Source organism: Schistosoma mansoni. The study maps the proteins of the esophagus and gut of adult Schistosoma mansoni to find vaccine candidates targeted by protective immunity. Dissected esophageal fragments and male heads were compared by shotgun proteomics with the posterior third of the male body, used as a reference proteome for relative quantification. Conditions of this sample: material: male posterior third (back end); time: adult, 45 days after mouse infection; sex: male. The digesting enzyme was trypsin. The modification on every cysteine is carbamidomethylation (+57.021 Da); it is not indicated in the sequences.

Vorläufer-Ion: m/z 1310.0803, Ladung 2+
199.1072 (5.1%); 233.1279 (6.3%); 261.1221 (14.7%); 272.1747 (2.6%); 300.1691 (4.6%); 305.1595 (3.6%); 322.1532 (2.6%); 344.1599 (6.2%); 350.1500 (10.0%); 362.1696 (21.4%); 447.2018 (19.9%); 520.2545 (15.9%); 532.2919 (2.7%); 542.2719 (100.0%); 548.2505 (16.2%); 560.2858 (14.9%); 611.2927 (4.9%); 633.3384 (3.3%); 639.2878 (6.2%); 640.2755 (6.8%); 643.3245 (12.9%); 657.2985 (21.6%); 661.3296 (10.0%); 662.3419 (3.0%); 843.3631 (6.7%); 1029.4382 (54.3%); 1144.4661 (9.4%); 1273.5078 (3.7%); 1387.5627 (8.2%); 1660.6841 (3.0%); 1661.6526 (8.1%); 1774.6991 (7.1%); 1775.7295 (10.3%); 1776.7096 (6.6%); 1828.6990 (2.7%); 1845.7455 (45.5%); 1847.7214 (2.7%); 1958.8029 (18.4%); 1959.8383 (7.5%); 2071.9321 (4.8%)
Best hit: TPYWLIANSWNEDWGEN[Deamidated]GYFR - 0.99
PTMs: deamidation on N17
Chemical formula: C123H159N29O36
Calculated mass: 2618.1503 Da
Error: -1.6 ppm
Bonds covered: 14 of 20
Peak assignments:
199.11  b2
233.13  internal PY-CO
261.12  internal PY
272.17  internal WL-CO
300.17  internal WL
305.16  y2-NH3
322.15  internal YW-CO
344.16  b3-H2O
350.15  internal YW
362.17  b3
447.20  internal PYW
520.25  a4
542.27  y4
548.25  b4
560.29  internal PYWL
633.34  a5
640.28  y5-NH3
643.32  b5-H2O
657.30  y5
661.33  b5
843.36  y7
1029.44  y8
1144.47  y9
1273.51  y10
1387.56  y11
1660.68  y13
1774.70  y14
1828.70  y15-NH3
1845.75  y15
1958.80  y16
2071.93  y17